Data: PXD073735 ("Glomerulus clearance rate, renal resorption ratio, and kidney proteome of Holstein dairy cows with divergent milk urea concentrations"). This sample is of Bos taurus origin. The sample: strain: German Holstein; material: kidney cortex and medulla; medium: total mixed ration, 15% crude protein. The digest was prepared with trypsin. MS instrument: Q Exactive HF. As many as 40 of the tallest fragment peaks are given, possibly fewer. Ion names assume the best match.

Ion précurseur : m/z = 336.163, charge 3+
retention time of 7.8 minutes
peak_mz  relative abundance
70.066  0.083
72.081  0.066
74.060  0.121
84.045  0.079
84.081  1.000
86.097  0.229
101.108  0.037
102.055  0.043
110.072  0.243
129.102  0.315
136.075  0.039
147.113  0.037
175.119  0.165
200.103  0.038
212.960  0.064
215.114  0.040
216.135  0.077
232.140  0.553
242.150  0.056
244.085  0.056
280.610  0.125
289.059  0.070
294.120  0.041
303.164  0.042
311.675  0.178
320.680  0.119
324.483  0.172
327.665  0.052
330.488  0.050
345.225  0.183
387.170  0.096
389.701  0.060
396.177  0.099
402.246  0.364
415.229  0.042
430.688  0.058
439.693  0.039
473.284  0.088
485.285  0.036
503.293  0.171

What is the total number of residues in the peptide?
Residues: 9.

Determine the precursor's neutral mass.
1005.467 Da = 3 × (m/z − 1.00728).

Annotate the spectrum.
74.060 imm T | 84.081 imm K-NH3 | 86.097 imm L/I | 101.108 a1+ | 110.072 imm H | 175.119 y1+ | 215.114 y2-NH3+ | 216.135 b2+ | 232.140 y2+ | 244.085 b4-NH3++ | 289.059 internal C[Trioxidation]H | 294.120 b5-H2O++ | 311.675 y6-H2O++ | 320.680 y6++ | 330.488 precursor-NH3+++ | 345.225 y3+ | 387.170 y7-H2O++ | 396.177 y7++ | 402.246 y4+ | 430.688 y8-H2O++ | 439.693 y8++ | 485.285 y5-H2O+ | 503.293 y5+

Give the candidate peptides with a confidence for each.
KSC[Trioxidation]HTGLGR, probability 0.90

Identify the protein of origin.
Lactotransferrin (LTF, P24627), residues 132 to 140 (not unique: other genes encoding it, 7).

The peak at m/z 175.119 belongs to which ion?
m/z 175.119 is labelled y1+, which refers to the last residue (R), charge 1+.

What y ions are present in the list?
y1, y2, y3, y4, y5, y6, y7 and y8.